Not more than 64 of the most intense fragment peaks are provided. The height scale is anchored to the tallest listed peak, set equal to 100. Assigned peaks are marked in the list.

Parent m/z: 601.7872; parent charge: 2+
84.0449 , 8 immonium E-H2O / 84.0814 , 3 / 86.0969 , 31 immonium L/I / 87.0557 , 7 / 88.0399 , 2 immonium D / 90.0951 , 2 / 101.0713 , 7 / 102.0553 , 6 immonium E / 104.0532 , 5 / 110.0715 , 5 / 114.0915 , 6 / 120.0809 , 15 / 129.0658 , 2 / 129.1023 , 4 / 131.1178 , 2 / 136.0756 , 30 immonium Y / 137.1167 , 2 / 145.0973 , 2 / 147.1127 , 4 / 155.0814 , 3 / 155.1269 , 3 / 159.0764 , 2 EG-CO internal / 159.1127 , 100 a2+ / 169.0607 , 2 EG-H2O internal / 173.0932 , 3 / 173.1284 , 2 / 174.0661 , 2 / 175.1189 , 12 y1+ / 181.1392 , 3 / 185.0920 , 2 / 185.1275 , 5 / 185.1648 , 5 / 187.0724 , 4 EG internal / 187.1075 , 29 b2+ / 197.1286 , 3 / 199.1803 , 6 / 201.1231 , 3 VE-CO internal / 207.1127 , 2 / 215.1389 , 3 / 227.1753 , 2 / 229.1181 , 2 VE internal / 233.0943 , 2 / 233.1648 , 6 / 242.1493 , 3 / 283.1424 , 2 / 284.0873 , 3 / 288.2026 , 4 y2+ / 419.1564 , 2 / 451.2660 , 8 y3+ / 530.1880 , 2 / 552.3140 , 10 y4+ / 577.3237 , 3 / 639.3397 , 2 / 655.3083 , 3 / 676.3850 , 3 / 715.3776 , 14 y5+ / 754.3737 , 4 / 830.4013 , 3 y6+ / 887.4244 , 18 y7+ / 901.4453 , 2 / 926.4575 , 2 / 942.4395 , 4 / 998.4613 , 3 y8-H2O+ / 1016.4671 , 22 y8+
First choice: SVEGDYTYLR
Certainty: 0.99
Modifications: none | Calculated monoisotopic mass: 1201.5615 Da | Bond coverage: 8 of 9 | Species: Homo sapiens | Order not fixed by the main ion series: S1-V2

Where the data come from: The sample was sourced from Homo sapiens. Sample details: material: cultured cells; fraction: HILIC fraction 8. The method of fragmentation was HCD.